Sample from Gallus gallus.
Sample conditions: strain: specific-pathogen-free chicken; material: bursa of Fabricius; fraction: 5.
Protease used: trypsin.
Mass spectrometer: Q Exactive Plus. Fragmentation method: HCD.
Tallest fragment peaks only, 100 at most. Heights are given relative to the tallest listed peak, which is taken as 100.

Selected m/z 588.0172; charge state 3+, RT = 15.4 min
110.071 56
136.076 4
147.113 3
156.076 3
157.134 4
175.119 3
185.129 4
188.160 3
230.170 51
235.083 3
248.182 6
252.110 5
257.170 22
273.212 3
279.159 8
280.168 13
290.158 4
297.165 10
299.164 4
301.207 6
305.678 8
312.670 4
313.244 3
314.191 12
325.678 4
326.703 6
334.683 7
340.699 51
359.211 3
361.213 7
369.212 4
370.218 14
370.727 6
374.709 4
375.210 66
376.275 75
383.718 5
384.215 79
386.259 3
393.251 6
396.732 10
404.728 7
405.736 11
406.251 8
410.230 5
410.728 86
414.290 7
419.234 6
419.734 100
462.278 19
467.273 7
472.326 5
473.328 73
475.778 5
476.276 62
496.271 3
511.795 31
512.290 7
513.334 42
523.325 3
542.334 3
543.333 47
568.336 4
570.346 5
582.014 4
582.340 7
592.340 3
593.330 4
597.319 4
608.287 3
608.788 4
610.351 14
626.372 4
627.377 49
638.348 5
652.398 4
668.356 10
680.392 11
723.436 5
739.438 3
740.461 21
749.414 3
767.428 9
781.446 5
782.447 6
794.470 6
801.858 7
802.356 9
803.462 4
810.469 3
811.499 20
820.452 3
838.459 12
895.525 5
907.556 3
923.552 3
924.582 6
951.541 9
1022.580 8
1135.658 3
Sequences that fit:
#1 (tmt)-ALEHSALAINHK(tmt) (near certain, 99%)
Monoisotopic mass: 1761.0303 Da | Matched intensity: 72% | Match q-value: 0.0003 | Order taken from the database: none
Ion assignments: b6++ (419.73); b6-H2O++ (410.73); b5++ (384.22); y1 (376.28); b5-H2O++ (375.21); b7++ (476.28); immonium H (110.07); cleaved tag (230.17); b4++ (340.70); y3 (627.38); b3 (543.33); y2 (513.33); b8++ (511.80); y2++ (257.17); y4 (740.46); y5 (811.50); y3++ (314.19); b6 (838.46); b4 (680.39); b5 (767.43); b7 (951.54); y5++ (406.25); b8 (1022.58); y3-NH3++ (305.68); b2 (414.29); prec-NH3+++ (582.34); b7-H2O++ (467.27); y5-NH3 (794.47); y6 (924.58); b1 (301.21); internal-NH (252.11); y4-NH3 (723.44); a4 (652.40); internal-AL-CO (157.13); prec-H2O+++ (582.01); internal-AL (185.13); b9++ (568.34); b6-H2O (820.45); a7 (923.55); y6-NH3 (907.56); b5-H2O (749.41); a1 (273.21); a6 (810.47); b9 (1135.66)